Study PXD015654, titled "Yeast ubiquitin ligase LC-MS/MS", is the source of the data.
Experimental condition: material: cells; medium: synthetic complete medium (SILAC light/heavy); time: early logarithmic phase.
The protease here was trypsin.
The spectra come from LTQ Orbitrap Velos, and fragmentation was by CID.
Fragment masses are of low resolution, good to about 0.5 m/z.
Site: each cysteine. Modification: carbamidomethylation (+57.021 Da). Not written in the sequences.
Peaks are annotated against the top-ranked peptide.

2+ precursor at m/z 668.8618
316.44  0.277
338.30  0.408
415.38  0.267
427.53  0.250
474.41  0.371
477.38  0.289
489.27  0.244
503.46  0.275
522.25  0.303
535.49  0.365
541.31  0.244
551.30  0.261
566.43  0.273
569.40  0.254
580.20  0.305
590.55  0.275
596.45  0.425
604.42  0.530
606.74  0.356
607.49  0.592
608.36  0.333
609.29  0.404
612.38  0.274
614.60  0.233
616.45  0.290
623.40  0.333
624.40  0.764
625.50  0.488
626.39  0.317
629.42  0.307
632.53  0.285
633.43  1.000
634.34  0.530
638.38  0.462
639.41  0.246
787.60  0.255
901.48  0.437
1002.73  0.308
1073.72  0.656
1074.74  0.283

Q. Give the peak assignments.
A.
316.44 y2
629.42 y5
787.60 y7
901.48 y8
1002.73 y9
1073.72 y10
612.38 y5-NH3
604.42 y11++ or b6-NH3
1074.74 y10 iso1

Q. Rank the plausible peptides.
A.
1) EK(+6.02)ATNASLEAYK(+6.02), probability 99%

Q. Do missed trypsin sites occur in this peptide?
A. Zero.

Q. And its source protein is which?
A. Protein BMH1 (BMH1, P29311), residues 144 to 155.